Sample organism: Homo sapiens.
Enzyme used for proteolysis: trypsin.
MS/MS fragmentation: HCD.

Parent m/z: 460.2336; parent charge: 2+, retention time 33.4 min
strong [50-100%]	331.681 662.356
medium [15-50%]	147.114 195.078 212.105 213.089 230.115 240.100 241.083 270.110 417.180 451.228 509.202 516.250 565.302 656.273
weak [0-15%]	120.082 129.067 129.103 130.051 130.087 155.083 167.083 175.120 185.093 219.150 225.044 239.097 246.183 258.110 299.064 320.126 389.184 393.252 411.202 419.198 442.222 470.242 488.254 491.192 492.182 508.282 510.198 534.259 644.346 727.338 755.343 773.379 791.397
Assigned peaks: {"imm(F)": 120.082, "y(1)-H2O": 129.103, "y(1)-NH3": 130.087, "y(1)": 147.114, "int PG": 155.083, "a(2)": 230.115, "b(2)-H2O": 240.100, "b(2)-NH3": 241.083, "y(2)": 246.183, "b(2)": 258.110, "int PGD": 270.110, "int GDF": 320.126, "y(6)^2": 331.681, "y(3)": 393.252, "int PGDF": 417.180, "int GDFV": 419.198, "precursor-H2O^2": 451.228, "y(4)": 508.282, "b(5)-H2O": 509.202, "int PGDFV": 516.250, "y(5)": 565.302, "y(6)-H2O": 644.346, "b(6)-H2O": 656.273, "y(6)": 662.356, "b(7)-H2O": 755.343, "y(7)": 791.397}
Possible sequences:
1. QEPGDFVK [99%]
Mods: none
Formula: C41H62N10O14
Calculated monoisotopic mass: 918.4447 Da
Precursor error: +8.6 ppm
Protein: Gamma-aminobutyric acid receptor subunit alpha-3 (GABRA3, P34903)
Protein positions: 35-42
Precursor neutral mass: 918.453 Da
Order not fixed by the main ion series: none